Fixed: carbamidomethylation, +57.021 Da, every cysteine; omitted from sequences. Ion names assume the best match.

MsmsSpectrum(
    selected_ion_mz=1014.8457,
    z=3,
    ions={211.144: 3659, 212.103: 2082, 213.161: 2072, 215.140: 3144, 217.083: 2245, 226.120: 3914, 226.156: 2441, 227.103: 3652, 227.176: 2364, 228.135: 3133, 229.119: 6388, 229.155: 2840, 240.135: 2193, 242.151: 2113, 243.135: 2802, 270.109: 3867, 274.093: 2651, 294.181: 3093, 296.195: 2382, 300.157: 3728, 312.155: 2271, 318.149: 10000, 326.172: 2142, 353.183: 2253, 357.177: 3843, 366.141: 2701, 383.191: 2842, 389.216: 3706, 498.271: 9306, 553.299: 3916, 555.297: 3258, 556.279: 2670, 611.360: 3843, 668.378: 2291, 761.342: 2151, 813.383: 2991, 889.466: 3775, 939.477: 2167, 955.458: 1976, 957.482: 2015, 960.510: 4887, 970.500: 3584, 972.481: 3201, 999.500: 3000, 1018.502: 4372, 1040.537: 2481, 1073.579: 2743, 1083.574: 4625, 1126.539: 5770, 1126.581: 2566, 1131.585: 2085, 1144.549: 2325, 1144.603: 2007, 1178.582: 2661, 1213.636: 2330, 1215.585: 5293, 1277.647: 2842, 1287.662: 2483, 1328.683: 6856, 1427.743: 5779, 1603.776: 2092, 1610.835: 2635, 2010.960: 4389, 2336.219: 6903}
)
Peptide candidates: no confident match
Observed mass: 3041.515 Da

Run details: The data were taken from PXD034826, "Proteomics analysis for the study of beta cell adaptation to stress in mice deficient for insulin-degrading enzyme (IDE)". organism=Mus musculus. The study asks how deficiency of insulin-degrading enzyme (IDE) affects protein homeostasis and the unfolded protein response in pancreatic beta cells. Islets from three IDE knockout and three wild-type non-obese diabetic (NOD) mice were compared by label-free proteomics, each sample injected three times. Sample conditions: strain: NOD; material: pancreatic islets. The protein sample was treated with trypsin for digestion. The mass spectrometer was timsTOF. Fragment peaks have been charge-reduced to 1+ wherever their charge could be determined.